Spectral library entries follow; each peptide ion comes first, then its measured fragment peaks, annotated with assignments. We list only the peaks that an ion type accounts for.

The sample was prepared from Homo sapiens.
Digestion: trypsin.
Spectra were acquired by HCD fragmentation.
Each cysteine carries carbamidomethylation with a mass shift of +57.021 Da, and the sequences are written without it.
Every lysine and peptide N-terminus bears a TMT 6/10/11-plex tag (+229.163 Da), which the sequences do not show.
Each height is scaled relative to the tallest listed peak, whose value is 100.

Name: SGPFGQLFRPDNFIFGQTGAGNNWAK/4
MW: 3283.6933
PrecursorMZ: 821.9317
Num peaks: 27
101.072 20 immonium Q
120.081 86 immonium F
159.092 29 immonium W
186.088 11 internal GAG
230.170 95 whole tag
317.203 12 b1
374.224 9 b2
376.276 91 y1
447.313 100 y2
610.345 9 b9++
618.346 4 b4
633.393 28 y3
716.383 23 b11++
716.884 26 b11++ M+1
747.436 8 y4
773.405 30 b12++
803.424 6 b6
846.939 36 b13++
847.440 61 b13++ M+1
901.474 8 y6-NH3
903.482 41 b14++
918.501 14 y6
1005.527 7 b16++
1029.533 4 y8-NH3
1046.560 8 y8
1069.553 5 b17++
1147.607 7 y9
Chance of being right: 0.99

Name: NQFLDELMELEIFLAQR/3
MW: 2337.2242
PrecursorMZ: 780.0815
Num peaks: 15
102.055 27 immonium E
104.053 66 immonium M
120.081 70 immonium F
175.119 59 y1
230.171 28 whole tag
245.077 60 internal DE
472.273 47 b2
619.341 30 b3
634.367 50 y5
732.424 22 b4
747.451 28 y6
847.450 62 b5
876.492 29 y7
976.492 100 b6
1089.577 23 b7
Chance of being right: 0.99

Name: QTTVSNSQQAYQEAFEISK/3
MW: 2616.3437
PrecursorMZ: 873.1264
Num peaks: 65
101.072 34 immonium Q
120.081 20 immonium F
136.076 37 immonium Y
172.108 3 internal QA-CO
191.118 3 internal AF-CO
198.088 5 internal SQ-H2O
200.103 7 internal QA
201.087 5 internal EA
202.083 8 internal SN
207.113 5 internal AY-CO
216.098 9 internal SQ
219.113 4 internal AF
230.114 3 internal QE-CO
230.171 40 whole tag
235.108 5 internal AY
240.098 10 internal QE-H2O
249.123 3 internal FE-CO
257.125 7 internal QQ
258.109 19 internal QE
271.104 5 internal SNS-H2O
277.119 12 internal FE
289.114 6 internal SNS
292.129 20 internal YQ
311.135 7 internal QEA-H2O
329.146 12 internal QEA
344.157 6 internal SQQ
348.155 4 internal EAF
358.229 12 b1
363.166 7 internal QAY
376.276 47 y1
421.172 11 internal YQE
459.277 9 b2
463.308 100 y2
492.210 5 internal AYQE
542.315 6 b3-H2O
560.325 29 b3
576.392 55 y3
631.399 5 a4
641.382 8 b4-H2O
659.393 64 b4
687.425 6 y4-H2O
705.435 42 y4
728.414 8 b5-H2O
746.425 27 b5
832.472 3 a6
842.458 5 b6-H2O
852.503 43 y5
860.468 25 b6
919.504 3 a7
923.540 30 y6
929.489 7 b7-H2O
947.501 19 b7
1047.564 7 a8
1052.584 18 y7
1057.549 4 b8-H2O
1075.560 26 b8
1163.615 5 y8-NH3
1175.626 4 a9
1180.643 8 y8
1203.618 18 b9
1246.657 3 a10
1257.629 5 b10-NH3
1274.656 19 b10
1343.705 8 y9
1437.721 10 b11
Chance of being right: 0.99

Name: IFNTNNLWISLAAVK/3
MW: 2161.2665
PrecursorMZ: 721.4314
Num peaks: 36
120.081 31 immonium F
159.092 100 immonium W
173.129 4 internal IS-CO
183.113 1 internal IS-H2O
200.139 3 internal NL-CO
201.124 10 internal IS
228.135 4 internal NL
229.093 2 internal NN
230.170 43 whole tag
272.161 6 internal SLA
272.177 7 internal LW-CO
300.171 3 internal LW
315.259 5 a1
343.198 3 internal SLAA
343.255 12 b1
369.192 8 internal WIS-H2O
376.276 62 y1
387.203 2 internal WIS
475.345 38 y2
490.323 8 b2
546.382 38 y3
604.367 11 b3
617.419 44 y4
705.413 9 b4
730.502 8 y5
817.535 24 y6
819.457 15 b5
905.504 5 a6
916.472 3 b6-NH3
930.619 10 y7
933.500 52 b6
1018.589 11 a7
1029.557 3 b7-NH3
1046.584 45 b7
1116.698 1 y8
1232.660 5 b8
Chance of being right: 0.99